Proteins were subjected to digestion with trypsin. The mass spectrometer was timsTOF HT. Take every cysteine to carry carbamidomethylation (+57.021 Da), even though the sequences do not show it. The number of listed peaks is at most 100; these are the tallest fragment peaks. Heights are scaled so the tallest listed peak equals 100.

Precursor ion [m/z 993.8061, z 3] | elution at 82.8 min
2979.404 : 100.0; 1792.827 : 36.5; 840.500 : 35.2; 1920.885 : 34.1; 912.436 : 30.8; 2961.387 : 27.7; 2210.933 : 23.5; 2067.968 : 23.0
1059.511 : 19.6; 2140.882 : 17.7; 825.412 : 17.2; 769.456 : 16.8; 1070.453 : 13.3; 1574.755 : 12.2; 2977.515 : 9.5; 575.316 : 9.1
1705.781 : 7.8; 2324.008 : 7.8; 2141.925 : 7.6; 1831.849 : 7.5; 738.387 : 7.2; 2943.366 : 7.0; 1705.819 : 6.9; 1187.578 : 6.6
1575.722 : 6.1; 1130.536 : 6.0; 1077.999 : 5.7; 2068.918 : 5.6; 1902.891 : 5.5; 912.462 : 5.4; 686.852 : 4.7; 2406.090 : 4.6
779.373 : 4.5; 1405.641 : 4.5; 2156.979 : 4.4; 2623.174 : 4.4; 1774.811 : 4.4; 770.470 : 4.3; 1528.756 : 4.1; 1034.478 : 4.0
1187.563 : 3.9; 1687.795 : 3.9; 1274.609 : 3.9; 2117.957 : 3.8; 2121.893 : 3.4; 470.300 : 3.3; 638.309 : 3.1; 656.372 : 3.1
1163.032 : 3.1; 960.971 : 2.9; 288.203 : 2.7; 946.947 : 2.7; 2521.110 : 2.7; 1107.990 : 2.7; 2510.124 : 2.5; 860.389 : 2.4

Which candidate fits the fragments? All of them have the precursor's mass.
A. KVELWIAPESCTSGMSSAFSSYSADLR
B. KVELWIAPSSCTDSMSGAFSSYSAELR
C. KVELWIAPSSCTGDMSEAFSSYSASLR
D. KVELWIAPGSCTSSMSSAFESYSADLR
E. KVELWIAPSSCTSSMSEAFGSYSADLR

B
Matches among the b and y ions: 10 for A, 27 for B, 11 for C, 11 for D and 11 for E.

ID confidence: high
Matched peaks:
m/z 288.203: y2
m/z 470.300: b4
m/z 575.316: y5
m/z 656.372: b5
m/z 686.852: b12^2
m/z 738.387: y6
m/z 769.456: b6
m/z 779.373: b14-NH3^2
m/z 825.412: y7
m/z 840.500: b7
m/z 912.436: y8
m/z 1034.478: b19^2
m/z 1059.511: y9
m/z 1070.453: y20^2
m/z 1077.999: b20^2
m/z 1130.536: y10
m/z 1187.563: y11
m/z 1274.609: y12
m/z 1405.641: y13
m/z 1574.755: b14
m/z 1687.795: b15-H2O
m/z 1705.781: b15
m/z 1774.811: b16-H2O
m/z 1792.827: b16
m/z 1831.849: b17-H2O
m/z 1902.891: b18-H2O
m/z 1920.885: b18
m/z 2067.968: b19
m/z 2121.893: y20-H2O
m/z 2210.933: y21
m/z 2324.008: y22
m/z 2510.124: y23
m/z 2623.174: y24
m/z 2979.404: prec